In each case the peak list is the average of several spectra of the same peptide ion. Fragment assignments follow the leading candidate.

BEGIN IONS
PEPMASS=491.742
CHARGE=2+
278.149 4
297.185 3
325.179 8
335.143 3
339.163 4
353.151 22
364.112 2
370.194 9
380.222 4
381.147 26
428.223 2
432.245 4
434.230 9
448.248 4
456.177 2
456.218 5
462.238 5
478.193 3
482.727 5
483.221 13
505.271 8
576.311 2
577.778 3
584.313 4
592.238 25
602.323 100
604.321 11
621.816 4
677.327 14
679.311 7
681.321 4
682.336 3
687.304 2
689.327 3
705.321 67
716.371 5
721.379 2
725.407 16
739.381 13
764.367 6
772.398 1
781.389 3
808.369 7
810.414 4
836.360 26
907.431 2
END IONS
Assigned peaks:
278.149 → y2
325.179 → int(PGGL)
353.151 → a4
370.194 → y7^2+
381.147 → b4
448.248 → y4
456.218 → int(PGGLM)
478.193 → b5
482.727 → prec-H2O^2+
483.221 → prec-NH3^2+
505.271 → y5
592.238 → b7
602.323 → y6
677.327 → a8
687.304 → b8-H2O
705.321 → b8
739.381 → y7
808.369 → a9
810.414 → y8
836.360 → b9
Proposed sequence: N(+0.98)GAHPGGLMK
Confidence in the match: 0.99
Modified residues: deamidation on N1
Molecular formula: C41H67N13O13S
Monoisotopic mass: 981.4702 Da
Cleavages seen: 8 of 9

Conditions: The analysed material came from Zea mays. Frag. method: CID.